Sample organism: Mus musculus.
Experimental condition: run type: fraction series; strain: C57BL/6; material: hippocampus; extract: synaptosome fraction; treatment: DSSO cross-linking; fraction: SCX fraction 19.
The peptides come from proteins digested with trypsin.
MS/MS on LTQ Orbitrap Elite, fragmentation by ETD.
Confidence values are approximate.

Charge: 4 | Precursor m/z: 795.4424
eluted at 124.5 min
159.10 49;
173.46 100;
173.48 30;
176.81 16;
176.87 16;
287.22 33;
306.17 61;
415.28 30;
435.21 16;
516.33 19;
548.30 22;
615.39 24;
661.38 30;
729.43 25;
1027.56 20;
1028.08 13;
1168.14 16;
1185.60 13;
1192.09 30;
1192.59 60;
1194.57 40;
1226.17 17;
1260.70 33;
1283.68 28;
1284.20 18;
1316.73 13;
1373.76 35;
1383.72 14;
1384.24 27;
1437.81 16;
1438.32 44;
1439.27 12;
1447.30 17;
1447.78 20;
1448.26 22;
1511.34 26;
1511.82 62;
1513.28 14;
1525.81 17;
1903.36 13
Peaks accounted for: 159.10 z1 +R, 306.17 z2 +F, 435.21 z3 +E, 548.30 z4 +I, 661.38 z5 +L, 1226.17 z24^2, 1447.30 z28^2, 287.22 c2 +IR, 415.28 c3 +Q, 516.33 c4 +T, 615.39 c5 +V, 729.43 c6 +N, 1316.73 c26^2, 1437.81 c28^2 +IE, 1511.34 c29^2 +F, 1438.32 c28^2 M+1
Possible identities:
#1 IRQTVNRGPGLGSTQGQTIALPAQGLIEFR, 0.90
Modifications: none
Formula: C138H232N44O42
Bond coverage: 10 of 29
Source protein: Transcriptional activator protein Pur-alpha (Pura, P42669)
Protein's organism: Mus musculus
Stretches of unproven order: I1-R2, R7-G25